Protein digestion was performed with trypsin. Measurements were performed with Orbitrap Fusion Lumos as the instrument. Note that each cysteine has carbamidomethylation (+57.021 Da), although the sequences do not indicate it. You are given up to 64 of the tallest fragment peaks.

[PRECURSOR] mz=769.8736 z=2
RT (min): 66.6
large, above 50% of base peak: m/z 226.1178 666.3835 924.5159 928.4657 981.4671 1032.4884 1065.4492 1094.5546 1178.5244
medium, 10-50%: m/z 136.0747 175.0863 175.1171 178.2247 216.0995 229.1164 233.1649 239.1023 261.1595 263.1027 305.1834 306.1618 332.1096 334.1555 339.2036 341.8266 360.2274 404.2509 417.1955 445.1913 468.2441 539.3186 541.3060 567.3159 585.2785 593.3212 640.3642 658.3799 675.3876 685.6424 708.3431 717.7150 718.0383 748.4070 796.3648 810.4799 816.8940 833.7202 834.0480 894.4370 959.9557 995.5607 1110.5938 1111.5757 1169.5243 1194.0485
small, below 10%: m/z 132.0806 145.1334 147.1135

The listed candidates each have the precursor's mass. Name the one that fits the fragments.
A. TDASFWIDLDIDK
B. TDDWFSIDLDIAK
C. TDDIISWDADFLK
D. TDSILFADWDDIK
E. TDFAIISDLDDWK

Candidate C, TDDIISWDADFLK. Ion matches (b and y): 1 for A, 2 for B, 8 for C, 2 for D and 1 for E.

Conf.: 0.99
Marked peaks: 147.1135 -> y1 +K, 593.3212 -> y5, 708.3431 -> y6 +D, 894.4370 -> y7 +W, 981.4671 -> y8 +S, 1094.5546 -> y9 +I, 332.1096 -> b3 +TDD, 445.1913 -> b4 +I, 417.1955 -> a4
Probably mixed in: GVPQIEVVFDIDANGIVHVSAK [z=3] - 305.1834 -> y3, 404.2509 -> y4, 541.3060 -> y5, 810.4799 -> y8, 995.5607 -> y10, 1110.5938 -> y11